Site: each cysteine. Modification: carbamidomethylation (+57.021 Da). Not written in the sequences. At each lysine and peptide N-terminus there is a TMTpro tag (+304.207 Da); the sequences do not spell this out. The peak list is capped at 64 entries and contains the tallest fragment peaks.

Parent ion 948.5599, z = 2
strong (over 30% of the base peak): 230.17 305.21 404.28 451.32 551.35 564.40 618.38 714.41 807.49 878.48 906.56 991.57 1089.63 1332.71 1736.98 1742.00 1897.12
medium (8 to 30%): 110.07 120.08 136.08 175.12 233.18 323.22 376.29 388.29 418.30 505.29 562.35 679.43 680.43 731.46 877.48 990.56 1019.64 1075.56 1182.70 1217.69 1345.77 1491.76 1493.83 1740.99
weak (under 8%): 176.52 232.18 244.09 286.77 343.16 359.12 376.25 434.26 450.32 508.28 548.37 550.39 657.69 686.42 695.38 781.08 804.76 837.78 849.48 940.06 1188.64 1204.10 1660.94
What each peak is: 451.32 = y1, 404.28 = b1, 564.40 = y2, 305.21 = intact tag, 1332.71 = b8, 551.35 = b2, 714.41 = b3, 906.56 = y5, 807.49 = y4, 1089.63 = b6, 376.29 = a1, 990.56 = b5, 877.48 = b4, 1019.64 = y6, 136.08 = Imm-Y, 120.08 = Imm-F, 1182.70 = y7, 1217.69 = b7, 679.43 = y3, 1345.77 = y8, 343.16 = internal VQD, 244.09 = internal QD, 849.48 = a4, 686.42 = a3
Best match: VFYYLVQDLK, near certain
Modified residues: only the fixed ones
Chemical formula: C80[13C]14H144N14[15N]4O22
Explained intensity: 54%
Backbone bonds with an ion: 9 of 9
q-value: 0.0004
Taxon: Python bivittatus
Precursor neutral mass: 1895.105 Da

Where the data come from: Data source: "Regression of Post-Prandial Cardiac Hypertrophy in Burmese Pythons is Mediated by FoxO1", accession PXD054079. The biological source of the sample is Python bivittatus. Recorded for this sample: material: heart ventricle tissue; mixed: pooled feeding timepoints (TMT multiplex). Proteolytic enzyme: trypsin. Analysis was carried out on Q Exactive HF-X. Processing: isotope clusters collapsed and converted to charge 1; other peaks left as measured.